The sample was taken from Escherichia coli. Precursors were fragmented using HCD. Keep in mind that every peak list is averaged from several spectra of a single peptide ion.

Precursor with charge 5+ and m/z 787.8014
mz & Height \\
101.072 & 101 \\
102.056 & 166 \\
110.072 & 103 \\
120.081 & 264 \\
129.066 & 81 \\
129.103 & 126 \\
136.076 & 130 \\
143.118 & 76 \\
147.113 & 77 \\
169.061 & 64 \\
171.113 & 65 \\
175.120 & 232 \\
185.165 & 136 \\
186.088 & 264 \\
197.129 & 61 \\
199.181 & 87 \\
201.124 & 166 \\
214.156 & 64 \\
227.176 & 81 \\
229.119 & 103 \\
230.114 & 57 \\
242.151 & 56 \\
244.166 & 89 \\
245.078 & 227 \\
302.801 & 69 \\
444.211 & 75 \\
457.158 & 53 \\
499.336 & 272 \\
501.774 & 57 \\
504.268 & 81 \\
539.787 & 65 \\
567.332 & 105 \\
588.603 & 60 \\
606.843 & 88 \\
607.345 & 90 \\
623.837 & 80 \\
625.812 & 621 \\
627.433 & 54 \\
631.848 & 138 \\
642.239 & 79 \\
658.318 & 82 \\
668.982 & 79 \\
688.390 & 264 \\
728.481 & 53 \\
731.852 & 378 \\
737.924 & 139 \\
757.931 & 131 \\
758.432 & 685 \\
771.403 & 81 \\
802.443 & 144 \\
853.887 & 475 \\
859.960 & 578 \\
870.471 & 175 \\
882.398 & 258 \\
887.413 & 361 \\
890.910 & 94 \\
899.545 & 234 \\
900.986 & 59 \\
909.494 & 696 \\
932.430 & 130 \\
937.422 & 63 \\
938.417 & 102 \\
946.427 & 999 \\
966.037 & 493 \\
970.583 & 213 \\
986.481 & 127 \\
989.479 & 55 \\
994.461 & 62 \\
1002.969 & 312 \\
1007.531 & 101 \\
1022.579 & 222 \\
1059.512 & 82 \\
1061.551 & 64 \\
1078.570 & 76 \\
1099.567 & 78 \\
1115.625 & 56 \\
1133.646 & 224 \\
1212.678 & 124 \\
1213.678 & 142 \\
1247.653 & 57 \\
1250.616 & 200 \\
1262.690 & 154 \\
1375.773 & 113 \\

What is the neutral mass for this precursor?
The calculation (m/z − 1.00728) × 5 returns 3933.971 Da.

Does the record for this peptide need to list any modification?
No, nothing to report.

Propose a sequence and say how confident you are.
RGDVTEIVHAGDPDDEGQLLVDEVLEYAGNTKPVKR (99%)

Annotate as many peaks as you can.
946.427 (b18++), 909.494 (y16++), 625.812 (b12++), 859.960 (y15++), 966.037 (y17++), 853.887 (b16++), 731.852 (b14++), 1002.969 (b19++), 499.336 (y4), 186.088 (internal GQ), 688.390 (y12++), 882.398 (b17++), 899.545 (y8), 175.120 (y1), 245.078 (internal DE), 1133.646 (y10), 1022.579 (y18++), 970.583 (y9), 1250.616 (b12), 870.471 (b8), 102.056 (immonium E), 201.124 (internal VT), 1262.690 (y11), 802.443 (y14++), 737.924 (y13++), 631.848 (y11++), 136.076 (immonium Y), 1375.773 (y12), 567.332 (y10++), 229.119 (internal EV), 110.072 (immonium H), 101.072 (immonium Q), 1007.531 (b9), 199.181 (internal LL-CO), 658.318 (b6), 1059.512 (b20++), 771.403 (b7), 227.176 (internal LL), 504.268 (b9++), 129.066 (internal AG), 642.239 (internal PDDEGQ), 668.982 (b19+++), 1078.570 (b10), 539.787 (b10++), 214.156 (internal QL-CO), 1061.551 (b10-NH3), 937.422 (b18-H2O++), 994.461 (b19-NH3++), 197.129 (internal PV), 588.603 (b17+++), 900.986 (y16-NH3++), 242.151 (internal QL), 1115.625 (y10-H2O), 627.433 (y5), 457.158 (internal PDDE), 728.481 (y6)